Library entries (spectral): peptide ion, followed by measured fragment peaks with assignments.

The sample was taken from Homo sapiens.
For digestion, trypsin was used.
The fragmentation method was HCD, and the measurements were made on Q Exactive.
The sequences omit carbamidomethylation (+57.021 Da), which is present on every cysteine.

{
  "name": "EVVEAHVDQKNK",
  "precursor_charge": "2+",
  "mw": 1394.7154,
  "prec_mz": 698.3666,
  "masses": [110.07, 129.10, 147.11, 183.11, 201.12, 211.11, 226.12, 229.12, 244.13, 261.16, 310.18, 328.19, 389.25, 434.74, 457.23, 470.25, 500.28, 517.31, 528.27, 534.77, 584.31, 625.31, 632.33, 633.84, 637.33, 647.31, 665.32, 680.85, 689.36, 731.40, 764.39, 861.41, 868.46, 879.42, 939.50, 1007.47, 1068.54, 1117.56, 1135.57, 1167.61],
  "heights": [15, 58, 17, 14, 79, 10, 9, 100, 11, 48, 17, 18, 12, 11, 14, 19, 12, 25, 9, 18, 39, 9, 34, 10, 11, 12, 26, 14, 58, 35, 18, 12, 63, 21, 48, 12, 39, 9, 14, 31],
  "assignment": ["Imm-H", "y1-H2O", "y1", "", "a2", "b2-H2O", "", "b2", "y2-NH3", "y2", "b3-H2O", "b3", "y3", "y7²⁺", "b4", "y8²⁺", "y4-NH3", "y4", "b5", "y9²⁺", "y10²⁺", "b11²⁺", "y5", "y11²⁺", "a6", "b6-H2O", "b6", "", "parent-H2O²⁺", "y6", "b7", "b8-H2O", "y7", "b8", "y8", "b9", "y9", "b10-H2O", "b10", "y10"]
}
Certainty: 99%

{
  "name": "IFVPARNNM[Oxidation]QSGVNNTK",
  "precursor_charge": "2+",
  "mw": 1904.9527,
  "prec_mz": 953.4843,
  "masses": [102.44, 105.94, 106.00, 120.08, 129.10, 147.11, 233.16, 248.16, 261.16, 345.18, 360.23, 362.20, 459.22, 476.25, 632.34, 719.37, 741.87, 765.36, 773.87, 791.41, 823.41, 878.96, 912.49, 912.97, 921.48, 944.48, 944.97, 1123.60, 1187.60, 1274.63, 1338.73, 1366.72, 1402.73, 1430.72, 1465.71, 1480.76, 1482.74, 1529.72, 1544.76, 1546.74],
  "heights": [4, 4, 5, 4, 7, 7, 21, 13, 59, 5, 8, 13, 7, 21, 6, 6, 14, 8, 17, 7, 7, 4, 8, 22, 100, 6, 20, 6, 5, 5, 7, 9, 6, 10, 7, 5, 13, 6, 4, 14],
  "assignment": ["", "", "", "Imm-F", "y1-H2O", "y1", "a2", "y2", "b2", "y3-NH3", "b3", "y3", "y4-NH3", "y4", "y6", "y7", "y14-CH4SO²⁺", "y14-NH3²⁺", "y14²⁺", "y15-CH4SO²⁺", "y15²⁺", "", "", "", "parent-CH4SO²⁺", "parent-H2O²⁺", "parent-NH3²⁺", "b10-CH4SO", "b10", "b11", "", "b13-CH4SO", "a13", "b13", "", "b14-CH4SO", "y14-CH4SO", "y14-NH3", "b14", "y14"]
}
Certainty: 99%